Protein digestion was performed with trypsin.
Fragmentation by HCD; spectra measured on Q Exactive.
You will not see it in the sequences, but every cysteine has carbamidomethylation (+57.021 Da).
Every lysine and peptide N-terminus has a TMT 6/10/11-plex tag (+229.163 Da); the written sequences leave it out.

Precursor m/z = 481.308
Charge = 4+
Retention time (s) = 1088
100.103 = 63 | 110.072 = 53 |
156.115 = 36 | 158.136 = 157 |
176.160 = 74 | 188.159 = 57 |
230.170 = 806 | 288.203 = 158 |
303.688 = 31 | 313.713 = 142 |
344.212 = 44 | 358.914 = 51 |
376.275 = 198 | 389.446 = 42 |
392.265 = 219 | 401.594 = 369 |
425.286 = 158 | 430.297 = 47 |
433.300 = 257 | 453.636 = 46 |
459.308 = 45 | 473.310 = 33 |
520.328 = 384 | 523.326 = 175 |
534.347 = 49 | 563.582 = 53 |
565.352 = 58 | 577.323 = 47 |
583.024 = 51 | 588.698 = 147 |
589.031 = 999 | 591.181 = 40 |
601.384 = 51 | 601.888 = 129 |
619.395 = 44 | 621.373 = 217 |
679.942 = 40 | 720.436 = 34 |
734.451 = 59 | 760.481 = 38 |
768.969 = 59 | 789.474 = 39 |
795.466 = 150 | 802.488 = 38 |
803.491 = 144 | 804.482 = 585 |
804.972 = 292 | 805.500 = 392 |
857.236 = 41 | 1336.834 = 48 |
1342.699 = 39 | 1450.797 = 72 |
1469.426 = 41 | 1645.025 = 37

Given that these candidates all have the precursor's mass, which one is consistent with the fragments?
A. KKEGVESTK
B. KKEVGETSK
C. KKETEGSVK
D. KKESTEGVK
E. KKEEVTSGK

Choose E, KKEEVTSGK.

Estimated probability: 99%
Interpreted peaks: 376.275 is y1, 433.300 is y2, 520.328 is y3, 621.373 is y4, 720.436 is y5, 601.888 is b4^2, 401.594 is b4^3, 230.170 is cleaved tag